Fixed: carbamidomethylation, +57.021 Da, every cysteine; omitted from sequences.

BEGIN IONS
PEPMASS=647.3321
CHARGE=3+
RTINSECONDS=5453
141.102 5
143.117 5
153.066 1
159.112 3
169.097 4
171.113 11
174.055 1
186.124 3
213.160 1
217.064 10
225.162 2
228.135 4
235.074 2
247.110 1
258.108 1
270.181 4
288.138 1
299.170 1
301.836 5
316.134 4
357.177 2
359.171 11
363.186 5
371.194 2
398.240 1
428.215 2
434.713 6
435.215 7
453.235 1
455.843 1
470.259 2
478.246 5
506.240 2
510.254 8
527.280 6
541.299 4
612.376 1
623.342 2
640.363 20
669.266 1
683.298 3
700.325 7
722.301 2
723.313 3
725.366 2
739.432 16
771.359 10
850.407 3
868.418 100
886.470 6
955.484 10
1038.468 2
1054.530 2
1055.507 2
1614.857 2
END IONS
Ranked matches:
#1 VAVQELVM(+15.99)SVPAW(+3.99)FTDK: highly likely
Molecular formula: C88H138N20O27S
Calculated mass: 1938.9761 Da
Bond coverage: 12 of 16
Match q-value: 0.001
Residues whose order the peaks leave open: V1-A2, S9-V10, T15-K17
Identified fragments: 141.102 [internal PA-CO], 143.117 [a_2], 169.097 [internal PA], 171.113 [b_2], 213.160 [internal LV], 217.064 [internal M(+15.99)S-H2O], 228.135 [internal VQ], 235.074 [internal M(+15.99)S], 247.110 [internal VM(+15.99)], 258.108 [internal QE], 270.181 [b_3], 299.170 [internal AVQ], 357.177 [internal VQE], 359.171 [internal PAW(+3.99)], 363.186 [y_3], 371.194 [internal QEL], 398.240 [b_4], 428.215 [internal AVQE], 434.713 [y_7²⁺], 470.259 [internal VQEL], 506.240 [internal PAW(+3.99)F], 510.254 [y_4], 527.280 [b_5], 623.342 [b_6-NH3], 640.363 [b_6], 683.298 [y_5-NH3], 700.325 [y_5], 739.432 [b_7], 771.359 [y_6], 850.407 [y_7-H2O], 868.418 [y_7], 886.470 [b_8], 955.484 [b_9-H2O], 1054.530 [y_9], 1614.857 [b_15-CH4SO]

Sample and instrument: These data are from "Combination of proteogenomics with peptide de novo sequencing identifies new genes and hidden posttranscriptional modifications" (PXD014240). Sample organism: Sordaria macrospora. The digestion used trypsin.